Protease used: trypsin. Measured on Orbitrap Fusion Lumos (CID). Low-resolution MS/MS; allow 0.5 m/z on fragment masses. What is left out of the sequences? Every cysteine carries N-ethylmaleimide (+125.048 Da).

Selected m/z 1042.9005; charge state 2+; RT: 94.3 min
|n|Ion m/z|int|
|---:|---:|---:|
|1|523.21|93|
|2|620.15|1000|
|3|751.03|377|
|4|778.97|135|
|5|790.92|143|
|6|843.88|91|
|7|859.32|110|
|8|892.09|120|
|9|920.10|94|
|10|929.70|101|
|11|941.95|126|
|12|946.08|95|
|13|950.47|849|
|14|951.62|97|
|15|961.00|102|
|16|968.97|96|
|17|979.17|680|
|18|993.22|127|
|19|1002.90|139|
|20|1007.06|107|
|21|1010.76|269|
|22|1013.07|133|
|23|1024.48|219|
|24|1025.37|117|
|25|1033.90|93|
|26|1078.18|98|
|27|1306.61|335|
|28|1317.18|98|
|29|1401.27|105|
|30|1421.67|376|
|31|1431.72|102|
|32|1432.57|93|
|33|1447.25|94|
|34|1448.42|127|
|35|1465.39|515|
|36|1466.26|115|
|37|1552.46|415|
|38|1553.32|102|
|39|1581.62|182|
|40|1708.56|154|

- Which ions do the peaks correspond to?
  523.21 = y4, 620.15 = y5, 751.03 = y6, 979.17 = y7, 1306.61 = y9, 1421.67 = y10, 1552.46 = y11, 1708.56 = y13, 778.97 = b7, 1007.06 = b8, 1465.39 = b11, 1317.18 = b10-NH3, 1447.25 = b11-H2O, 1448.42 = b11-NH3, 1078.18 = y8 or a9, 1033.90 = prec-H2O^2, 1466.26 = b11 iso1, 1553.32 = y11 iso1

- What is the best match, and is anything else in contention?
  M[+15.9949]DNGVMDCVCMPGYQR
ID confidence: strong
Runners-up: none in contention

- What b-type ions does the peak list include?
  b7, b8 and b11.

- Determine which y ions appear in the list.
  y4, y5, y6, y7, y9, y10, y11 and y13.